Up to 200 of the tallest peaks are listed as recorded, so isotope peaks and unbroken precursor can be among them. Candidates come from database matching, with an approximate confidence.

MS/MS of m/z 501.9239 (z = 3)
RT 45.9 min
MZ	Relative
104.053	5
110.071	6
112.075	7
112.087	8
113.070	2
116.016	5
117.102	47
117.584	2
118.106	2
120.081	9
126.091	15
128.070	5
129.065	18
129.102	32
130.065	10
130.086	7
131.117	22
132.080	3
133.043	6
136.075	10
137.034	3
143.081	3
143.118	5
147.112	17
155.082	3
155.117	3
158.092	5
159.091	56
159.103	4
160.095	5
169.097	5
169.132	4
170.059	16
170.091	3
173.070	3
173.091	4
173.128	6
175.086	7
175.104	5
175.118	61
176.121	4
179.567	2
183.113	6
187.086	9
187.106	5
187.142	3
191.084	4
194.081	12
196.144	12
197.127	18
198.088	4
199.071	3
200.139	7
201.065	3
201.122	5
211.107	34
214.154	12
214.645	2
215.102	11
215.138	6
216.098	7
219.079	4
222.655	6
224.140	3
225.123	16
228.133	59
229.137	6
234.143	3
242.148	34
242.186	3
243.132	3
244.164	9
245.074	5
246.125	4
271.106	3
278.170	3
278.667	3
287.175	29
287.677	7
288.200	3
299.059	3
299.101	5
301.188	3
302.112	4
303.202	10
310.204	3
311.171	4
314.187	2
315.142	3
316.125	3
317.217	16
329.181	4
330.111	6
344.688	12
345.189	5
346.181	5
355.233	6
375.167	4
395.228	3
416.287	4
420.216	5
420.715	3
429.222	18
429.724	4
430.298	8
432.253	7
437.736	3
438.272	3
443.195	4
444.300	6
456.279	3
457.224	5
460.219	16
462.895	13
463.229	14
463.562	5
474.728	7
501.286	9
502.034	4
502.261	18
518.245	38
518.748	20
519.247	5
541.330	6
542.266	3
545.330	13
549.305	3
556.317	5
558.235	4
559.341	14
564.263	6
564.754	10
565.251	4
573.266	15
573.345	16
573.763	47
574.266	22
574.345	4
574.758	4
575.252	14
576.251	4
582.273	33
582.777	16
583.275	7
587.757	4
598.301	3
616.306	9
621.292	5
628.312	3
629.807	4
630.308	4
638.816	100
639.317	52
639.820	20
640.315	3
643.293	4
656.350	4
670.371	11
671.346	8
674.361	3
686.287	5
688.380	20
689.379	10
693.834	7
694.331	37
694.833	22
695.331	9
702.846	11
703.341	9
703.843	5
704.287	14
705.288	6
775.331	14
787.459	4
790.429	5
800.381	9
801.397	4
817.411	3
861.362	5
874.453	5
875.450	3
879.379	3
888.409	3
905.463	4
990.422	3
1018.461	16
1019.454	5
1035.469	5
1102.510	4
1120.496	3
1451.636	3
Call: VQIQSMEDEIRR
Confidence: high, 99%
Modified residues: none | Elemental formula: C61H106N20O22S | Monoisotopic mass: 1502.7511 Da | Precursor mass error: -0.8 ppm | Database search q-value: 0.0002 | From protein: Proteasome-associated ATPase (arc, A0A0K2GG68) | Neutral mass: 1502.750 Da | Order not shown by the fragments: I10-R11
Peaks accounted for: 104.053: Imm-M | 112.087: Imm-R-NH3 | 158.092: y1-NH3 | 175.118: y1 | 176.121: y1 iso1 | 191.084: int. SM-CO | 198.088: int. QS-H2O | 200.139: a2 | 211.107: b2-NH3 | 214.154: int. QI-CO | 215.138: int. EI-CO | 216.098: int. QS | 219.079: int. SM | 222.655: y3²⁺ | 225.123: int. EI-H2O | 228.133: b2 | 229.137: b2 iso1 | 242.148: int. QI | 243.132: int. EI | 245.074: int. ED | 278.170: y4-H2O²⁺ | 287.175: y4²⁺ | 287.677: y4²⁺ iso1 | 311.171: int. IQS-H2O | 314.187: y2-NH3 | 329.181: int. IQS | 344.688: y5²⁺ | 345.189: y5²⁺ iso1 | 444.300: y3 | 460.219: int. IQSM | 474.728: y7²⁺ | 518.245: y8²⁺ | 518.748: y8²⁺ iso1 | 519.247: y8²⁺ iso2 | 573.266: y9-H2O²⁺ | 573.345: y4 | 573.763: y9-NH3²⁺ | 574.266: y9-NH3²⁺ iso1 | 574.345: y4 iso1 | 582.273: y9²⁺ | 582.777: y9²⁺ iso1 | 583.275: y9²⁺ iso2 | 629.807: y10-H2O²⁺ | 630.308: y10-NH3²⁺ | 638.816: y10²⁺ | 639.317: y10²⁺ iso1 | 639.820: y10²⁺ iso2 | 671.346: y5-NH3 | 688.380: y5 | 689.379: y5 iso1 | 693.834: y11-H2O²⁺ | 694.331: y11-NH3²⁺ | 694.833: y11-NH3²⁺ iso1 | 695.331: y11-NH3²⁺ iso2 | 702.846: y11²⁺ | 703.341: y11²⁺ iso1 | 703.843: y11²⁺ iso2 | 800.381: y6-NH3 | 817.411: y6 | 1018.461: y8-NH3

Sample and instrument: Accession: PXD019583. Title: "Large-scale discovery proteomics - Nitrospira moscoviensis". organism=Nitrospira moscoviensis. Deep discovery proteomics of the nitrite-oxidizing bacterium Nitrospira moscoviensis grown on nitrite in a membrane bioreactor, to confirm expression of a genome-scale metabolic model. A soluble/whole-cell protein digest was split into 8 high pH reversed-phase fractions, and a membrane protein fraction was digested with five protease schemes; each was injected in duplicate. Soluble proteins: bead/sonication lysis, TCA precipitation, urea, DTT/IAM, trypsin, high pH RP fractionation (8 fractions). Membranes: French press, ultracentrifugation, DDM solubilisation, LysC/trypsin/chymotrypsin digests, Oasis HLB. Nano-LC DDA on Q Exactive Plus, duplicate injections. Sample details: run type: fraction series; strain: M-1; genome: NZ_CP011801.1; material: cells; medium: NOB mineral salts medium with nitrite; setting: membrane bioreactor, steady state; extract: soluble protein fraction, high pH reversed-phase fractionated; fraction: high pH fraction 3. Enzymatic digestion was performed using trypsin.